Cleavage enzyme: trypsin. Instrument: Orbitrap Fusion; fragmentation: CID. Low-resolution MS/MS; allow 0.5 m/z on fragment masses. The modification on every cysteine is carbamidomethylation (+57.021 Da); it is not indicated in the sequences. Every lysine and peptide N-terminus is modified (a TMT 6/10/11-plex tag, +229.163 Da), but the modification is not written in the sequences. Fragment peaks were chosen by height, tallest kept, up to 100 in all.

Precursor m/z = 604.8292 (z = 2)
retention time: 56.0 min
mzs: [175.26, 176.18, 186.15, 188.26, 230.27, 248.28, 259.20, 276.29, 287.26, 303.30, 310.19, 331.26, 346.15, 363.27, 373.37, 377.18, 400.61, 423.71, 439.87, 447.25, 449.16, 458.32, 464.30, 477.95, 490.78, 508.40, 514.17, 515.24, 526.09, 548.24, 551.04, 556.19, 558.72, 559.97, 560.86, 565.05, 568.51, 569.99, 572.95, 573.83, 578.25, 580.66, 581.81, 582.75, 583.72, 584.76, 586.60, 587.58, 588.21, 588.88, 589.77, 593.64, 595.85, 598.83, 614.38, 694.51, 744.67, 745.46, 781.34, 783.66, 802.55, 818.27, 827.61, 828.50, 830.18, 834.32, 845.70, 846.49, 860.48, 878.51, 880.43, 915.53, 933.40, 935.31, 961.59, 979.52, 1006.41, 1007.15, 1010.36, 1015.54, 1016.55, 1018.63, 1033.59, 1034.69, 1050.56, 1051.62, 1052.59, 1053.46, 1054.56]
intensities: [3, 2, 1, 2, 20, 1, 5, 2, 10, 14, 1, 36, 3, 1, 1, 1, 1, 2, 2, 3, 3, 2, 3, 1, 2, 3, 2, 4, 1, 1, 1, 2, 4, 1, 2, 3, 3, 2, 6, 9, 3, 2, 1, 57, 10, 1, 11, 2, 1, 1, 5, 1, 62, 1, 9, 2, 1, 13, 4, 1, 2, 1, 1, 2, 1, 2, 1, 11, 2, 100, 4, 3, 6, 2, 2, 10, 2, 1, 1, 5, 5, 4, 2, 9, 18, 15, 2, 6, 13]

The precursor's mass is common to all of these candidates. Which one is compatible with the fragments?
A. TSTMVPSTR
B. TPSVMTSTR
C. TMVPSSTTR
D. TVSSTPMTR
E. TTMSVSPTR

B, which is TPSVMTSTR. Matches (b and y ions) = 11 for A, 15 for B, 12 for C, 9 for D and 9 for E.

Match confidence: 0.99
Peak labels: y8 878.51, precursor-H2O++ 595.85, b1 331.26, a1 303.30, b5 745.46, b6 846.49, b8 1034.69, b4 614.38, b7 933.40, y2-NH3 259.20, y7 781.34, b3 515.24, y5-NH3 578.25, y4 464.30, y3-NH3 346.15, b7-H2O 915.53, y1 175.26, y4-NH3 447.25, b6-H2O 828.50